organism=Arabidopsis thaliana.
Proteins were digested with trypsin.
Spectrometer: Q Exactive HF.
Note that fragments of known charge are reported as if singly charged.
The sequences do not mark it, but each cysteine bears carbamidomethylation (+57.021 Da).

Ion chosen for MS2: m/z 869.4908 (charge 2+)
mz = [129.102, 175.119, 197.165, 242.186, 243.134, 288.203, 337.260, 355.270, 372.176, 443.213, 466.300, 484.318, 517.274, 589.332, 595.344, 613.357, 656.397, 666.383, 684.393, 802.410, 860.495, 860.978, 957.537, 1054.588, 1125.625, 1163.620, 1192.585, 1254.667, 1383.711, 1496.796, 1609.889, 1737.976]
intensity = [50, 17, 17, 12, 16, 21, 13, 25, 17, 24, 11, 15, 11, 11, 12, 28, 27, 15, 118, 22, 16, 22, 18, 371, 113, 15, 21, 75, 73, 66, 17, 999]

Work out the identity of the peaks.
y_1 (175.119), b_2 (242.186), int LE (243.134), y_2 (288.203), b_3-H2O (337.260), b_3 (355.270), int LEE (372.176), int LEEA (443.213), b_4-H2O (466.300), b_4 (484.318), y_5 (589.332), b_5-H2O (595.344), b_5 (613.357), a_6 (656.397), b_6-H2O (666.383), b_6 (684.393), p-NH3(2+) (860.978), y_9 (957.537), y_10 (1054.588), y_11 (1125.625), y_12 (1254.667), y_13 (1383.711), y_14 (1496.796), y_15 (1609.889), p (1737.976)

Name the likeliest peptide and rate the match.
KLLEEAPSPALTAELR (confident, 99%)

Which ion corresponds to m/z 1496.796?
The ion y_14 accounts for m/z 1496.796: the last 14 residues (LEEAPSPALTAELR), charge 1+.